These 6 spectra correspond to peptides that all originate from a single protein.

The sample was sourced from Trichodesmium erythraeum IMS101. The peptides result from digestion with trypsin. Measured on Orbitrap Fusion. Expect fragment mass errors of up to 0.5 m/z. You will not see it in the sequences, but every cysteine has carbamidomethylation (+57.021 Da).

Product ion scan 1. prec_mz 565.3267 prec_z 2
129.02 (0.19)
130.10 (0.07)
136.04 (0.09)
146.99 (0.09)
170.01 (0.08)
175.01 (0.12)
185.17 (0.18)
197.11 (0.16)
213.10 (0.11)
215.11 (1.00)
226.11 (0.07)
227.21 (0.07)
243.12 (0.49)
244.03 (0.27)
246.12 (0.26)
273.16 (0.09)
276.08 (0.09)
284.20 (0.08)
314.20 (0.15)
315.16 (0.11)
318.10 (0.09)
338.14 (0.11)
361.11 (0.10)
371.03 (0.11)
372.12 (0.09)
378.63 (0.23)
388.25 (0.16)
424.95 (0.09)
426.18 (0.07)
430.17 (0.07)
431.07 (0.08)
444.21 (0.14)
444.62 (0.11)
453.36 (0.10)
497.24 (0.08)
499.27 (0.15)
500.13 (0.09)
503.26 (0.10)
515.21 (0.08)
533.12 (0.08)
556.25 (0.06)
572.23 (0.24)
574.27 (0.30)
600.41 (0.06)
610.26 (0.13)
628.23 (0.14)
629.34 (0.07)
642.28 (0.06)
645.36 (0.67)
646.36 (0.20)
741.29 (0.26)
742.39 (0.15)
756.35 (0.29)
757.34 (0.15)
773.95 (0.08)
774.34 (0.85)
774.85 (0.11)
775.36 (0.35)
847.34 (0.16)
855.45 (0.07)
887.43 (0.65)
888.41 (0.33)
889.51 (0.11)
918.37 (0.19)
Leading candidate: EIIEAADKLK
P(correct): 0.99
Ions assigned: 129.02 is y1-H2O, 146.99 is y1, 215.11 is a2, 226.11 is b2-NH3, 243.12 is b2, 338.14 is b3-H2O, 388.25 is y3, 444.21 is y8++, 503.26 is y4, 574.27 is y5, 645.36 is y6, 646.36 is y6 iso1, 756.35 is y7-H2O, 757.34 is y7-H2O iso1, 774.34 is y7, 887.43 is y8, 888.41 is y8 iso1

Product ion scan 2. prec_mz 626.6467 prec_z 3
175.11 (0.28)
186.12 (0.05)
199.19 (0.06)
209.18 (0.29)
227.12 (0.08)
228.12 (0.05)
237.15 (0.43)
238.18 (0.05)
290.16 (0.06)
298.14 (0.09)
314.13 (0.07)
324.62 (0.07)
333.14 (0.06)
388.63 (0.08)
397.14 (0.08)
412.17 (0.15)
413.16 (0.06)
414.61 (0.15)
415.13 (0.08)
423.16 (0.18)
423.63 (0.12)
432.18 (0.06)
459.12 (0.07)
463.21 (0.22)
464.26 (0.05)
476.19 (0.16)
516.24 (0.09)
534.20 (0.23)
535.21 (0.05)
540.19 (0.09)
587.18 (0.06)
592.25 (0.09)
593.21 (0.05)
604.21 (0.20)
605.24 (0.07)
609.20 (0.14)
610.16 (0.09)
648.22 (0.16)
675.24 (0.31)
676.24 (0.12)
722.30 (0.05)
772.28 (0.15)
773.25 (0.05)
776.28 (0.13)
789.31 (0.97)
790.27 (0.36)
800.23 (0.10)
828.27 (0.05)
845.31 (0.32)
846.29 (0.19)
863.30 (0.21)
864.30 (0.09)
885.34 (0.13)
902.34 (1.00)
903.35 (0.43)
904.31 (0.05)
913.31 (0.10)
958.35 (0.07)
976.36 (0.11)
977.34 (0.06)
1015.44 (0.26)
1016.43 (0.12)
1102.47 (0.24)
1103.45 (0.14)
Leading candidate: HVPEANQSIINAQWDR
P(correct): 0.99
Ions assigned: 175.11 is y1, 237.15 is b2, 290.16 is y2, 324.62 is b6++, 388.63 is b7++, 423.16 is b8-H2O++, 432.18 is b8++, 459.12 is y3-NH3, 463.21 is b4, 464.26 is b4 iso1, 476.19 is y3, 516.24 is b5-H2O, 534.20 is b5, 535.21 is b5 iso1, 587.18 is y4-NH3, 604.21 is y4, 605.24 is y4 iso1, 648.22 is b6, 675.24 is y5, 676.24 is y5 iso1, 772.28 is y6-NH3, 773.25 is y6-NH3 iso1, 776.28 is b7, 789.31 is y6, 790.27 is y6 iso1, 845.31 is b8-H2O, 846.29 is b8-H2O iso1, 863.30 is b8, 864.30 is b8 iso1, 885.34 is y7-NH3, 902.34 is y7, 903.35 is y7 iso1, 958.35 is b9-H2O, 976.36 is b9, 977.34 is b9 iso1, 1015.44 is y8, 1016.43 is y8 iso1, 1102.47 is y9, 1103.45 is y9 iso1

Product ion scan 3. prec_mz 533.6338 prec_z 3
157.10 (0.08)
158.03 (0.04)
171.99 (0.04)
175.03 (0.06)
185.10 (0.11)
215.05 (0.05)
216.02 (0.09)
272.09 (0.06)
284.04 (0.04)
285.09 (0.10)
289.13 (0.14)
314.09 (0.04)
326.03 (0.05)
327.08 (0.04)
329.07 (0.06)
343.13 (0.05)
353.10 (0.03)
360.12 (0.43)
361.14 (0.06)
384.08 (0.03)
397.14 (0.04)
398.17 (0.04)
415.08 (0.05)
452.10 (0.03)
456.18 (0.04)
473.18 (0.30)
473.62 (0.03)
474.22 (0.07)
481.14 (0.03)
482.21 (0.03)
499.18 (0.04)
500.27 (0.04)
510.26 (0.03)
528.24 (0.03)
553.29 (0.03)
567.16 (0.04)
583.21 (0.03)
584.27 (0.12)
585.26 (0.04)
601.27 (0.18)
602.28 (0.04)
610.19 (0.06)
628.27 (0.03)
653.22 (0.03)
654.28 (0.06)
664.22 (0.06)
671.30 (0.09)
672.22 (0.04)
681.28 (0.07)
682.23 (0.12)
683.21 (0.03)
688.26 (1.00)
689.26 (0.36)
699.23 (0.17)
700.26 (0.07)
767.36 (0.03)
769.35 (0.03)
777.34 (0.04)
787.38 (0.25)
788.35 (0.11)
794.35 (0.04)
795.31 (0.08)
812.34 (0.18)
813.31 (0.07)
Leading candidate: LAETLGNLVSQLAGGR
P(correct): 0.99
Ions assigned: 175.03 is y1, 185.10 is b2, 215.05 is y2-NH3, 272.09 is y3-NH3, 289.13 is y3, 314.09 is b3, 343.13 is y4-NH3, 360.12 is y4, 361.14 is y4 iso1, 397.14 is b4-H2O, 415.08 is b4, 473.18 is y5, 510.26 is b5-H2O, 528.24 is b5, 601.27 is y6, 602.28 is y6 iso1, 671.30 is y7-NH3 or a7, 681.28 is b7-H2O, 682.23 is b7-NH3, 683.21 is b7-NH3 iso1, 688.26 is y7, 689.26 is y7 iso1, 699.23 is b7, 700.26 is b7 iso1, 787.38 is y8, 788.35 is y8 iso1, 812.34 is b8, 813.31 is b8 iso1

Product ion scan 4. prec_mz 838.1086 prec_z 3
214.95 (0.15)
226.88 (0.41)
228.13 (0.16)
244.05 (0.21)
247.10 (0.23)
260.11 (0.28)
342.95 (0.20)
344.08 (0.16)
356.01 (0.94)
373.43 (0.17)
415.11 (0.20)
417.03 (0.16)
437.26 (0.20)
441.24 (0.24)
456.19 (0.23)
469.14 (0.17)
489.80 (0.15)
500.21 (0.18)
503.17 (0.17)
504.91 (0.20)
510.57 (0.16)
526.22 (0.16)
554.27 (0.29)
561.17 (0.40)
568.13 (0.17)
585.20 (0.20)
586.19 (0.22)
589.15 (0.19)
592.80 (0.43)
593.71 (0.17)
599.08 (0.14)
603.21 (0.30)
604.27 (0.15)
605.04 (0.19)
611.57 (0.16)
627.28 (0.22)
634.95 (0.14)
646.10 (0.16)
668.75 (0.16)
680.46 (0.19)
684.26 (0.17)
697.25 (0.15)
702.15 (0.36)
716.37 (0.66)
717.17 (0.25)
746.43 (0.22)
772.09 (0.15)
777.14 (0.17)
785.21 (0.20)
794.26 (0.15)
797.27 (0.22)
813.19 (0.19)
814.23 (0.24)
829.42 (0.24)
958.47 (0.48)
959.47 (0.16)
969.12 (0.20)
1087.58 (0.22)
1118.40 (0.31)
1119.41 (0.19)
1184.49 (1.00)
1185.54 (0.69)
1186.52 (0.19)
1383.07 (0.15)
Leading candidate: GDAVM(ox)VLSVDDPLPEEILTEILK
P(correct): 0.99
Ions assigned: 244.05 is b3, 260.11 is y2, 561.17 is a6, 589.15 is b6, 592.80 is y10++, 603.21 is y5, 604.27 is y5 iso1, 684.26 is b7-H2O, 702.15 is b7, 716.37 is y6, 717.17 is y6 iso1, 746.43 is y13-H2O++, 829.42 is y7, 958.47 is y8, 959.47 is y8 iso1, 1087.58 is y9, 1118.40 is b11, 1119.41 is b11 iso1, 1184.49 is y10, 1185.54 is y10 iso1

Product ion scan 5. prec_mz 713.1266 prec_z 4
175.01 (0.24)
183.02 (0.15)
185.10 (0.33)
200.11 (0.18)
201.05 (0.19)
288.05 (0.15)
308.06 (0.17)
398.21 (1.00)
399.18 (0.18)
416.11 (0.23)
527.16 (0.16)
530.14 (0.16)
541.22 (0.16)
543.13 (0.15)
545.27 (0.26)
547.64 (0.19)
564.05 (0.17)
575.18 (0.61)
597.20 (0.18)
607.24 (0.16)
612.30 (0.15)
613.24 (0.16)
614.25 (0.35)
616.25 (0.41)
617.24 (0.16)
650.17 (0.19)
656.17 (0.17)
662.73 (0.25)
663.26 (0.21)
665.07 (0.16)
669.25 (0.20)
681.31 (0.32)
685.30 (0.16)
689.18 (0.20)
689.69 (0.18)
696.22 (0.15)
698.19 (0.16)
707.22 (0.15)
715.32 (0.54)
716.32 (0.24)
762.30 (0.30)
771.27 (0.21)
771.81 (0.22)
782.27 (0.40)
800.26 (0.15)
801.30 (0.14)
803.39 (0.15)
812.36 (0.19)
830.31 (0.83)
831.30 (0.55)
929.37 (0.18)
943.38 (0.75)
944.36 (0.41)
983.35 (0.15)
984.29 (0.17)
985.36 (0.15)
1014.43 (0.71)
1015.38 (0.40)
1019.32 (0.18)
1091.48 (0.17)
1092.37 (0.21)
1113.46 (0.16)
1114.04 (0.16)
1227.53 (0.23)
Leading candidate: IVM(ox)TPHLGASTAEAQVNVAIDVAEQIR
P(correct): 0.99
Ions assigned: 175.01 is y1, 185.10 is a2, 288.05 is y2, 398.21 is y3-H2O, 399.18 is y3-H2O iso1, 416.11 is y3, 527.16 is y4-H2O, 530.14 is a5, 545.27 is y4, 614.25 is y11++, 616.25 is y5, 617.24 is y5 iso1, 662.73 is b13++, 689.18 is b14-H2O++, 698.19 is b14++ or y6-NH3, 715.32 is y6, 716.32 is y6 iso1, 762.30 is b15++, 812.36 is y7-H2O or b16++, 830.31 is y7, 831.30 is y7 iso1, 943.38 is y8, 944.36 is y8 iso1, 1014.43 is y9, 1015.38 is y9 iso1, 1113.46 is y10, 1227.53 is y11

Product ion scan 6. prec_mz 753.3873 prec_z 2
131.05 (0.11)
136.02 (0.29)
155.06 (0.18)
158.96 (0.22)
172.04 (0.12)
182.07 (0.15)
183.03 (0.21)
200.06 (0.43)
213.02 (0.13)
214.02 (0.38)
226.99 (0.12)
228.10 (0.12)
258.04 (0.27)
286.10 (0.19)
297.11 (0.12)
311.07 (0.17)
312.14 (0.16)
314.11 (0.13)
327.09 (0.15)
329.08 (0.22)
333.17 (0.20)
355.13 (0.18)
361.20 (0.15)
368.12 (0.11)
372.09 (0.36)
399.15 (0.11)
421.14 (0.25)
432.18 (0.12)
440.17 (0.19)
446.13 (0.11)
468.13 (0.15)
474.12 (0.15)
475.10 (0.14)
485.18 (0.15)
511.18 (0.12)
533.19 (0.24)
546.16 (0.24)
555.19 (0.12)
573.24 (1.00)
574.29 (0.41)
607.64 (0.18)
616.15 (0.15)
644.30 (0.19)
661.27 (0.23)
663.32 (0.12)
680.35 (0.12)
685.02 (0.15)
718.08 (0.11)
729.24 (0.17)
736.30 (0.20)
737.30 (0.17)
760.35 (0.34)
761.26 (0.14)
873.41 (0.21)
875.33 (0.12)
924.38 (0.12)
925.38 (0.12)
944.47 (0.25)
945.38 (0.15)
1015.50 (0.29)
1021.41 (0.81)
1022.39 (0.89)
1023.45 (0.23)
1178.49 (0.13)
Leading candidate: SAVNIPGMYPDTLK
P(correct): 0.99
Ions assigned: 131.05 is a2, 136.02 is imm Y, 158.96 is b2, 258.04 is b3, 355.13 is b4-NH3, 361.20 is y3, 372.09 is b4, 468.13 is b5-NH3, 485.18 is b5, 511.18 is y9++, 555.19 is y5-H2O, 573.24 is y5, 574.29 is y5 iso1, 736.30 is y6, 924.38 is y8, 1021.41 is y9

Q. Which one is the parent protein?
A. D-3-phosphoglycerate dehydrogenase (Tery_4196, Q10X24).

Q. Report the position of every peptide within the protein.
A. EIIEAADKLK (56-65), HVPEANQSIINAQWDR (114-129), IVMTPHLGASTAEAQVNVAIDVAEQIR (274-300), SAVNIPGMYPDTLK (310-323), LAETLGNLVSQLAGGR (331-346), GDAVMVLSVDDPLPEEILTEILK (493-515).

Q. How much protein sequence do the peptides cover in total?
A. Of the 527 residues in the protein, the peptides cover 106, or 20%.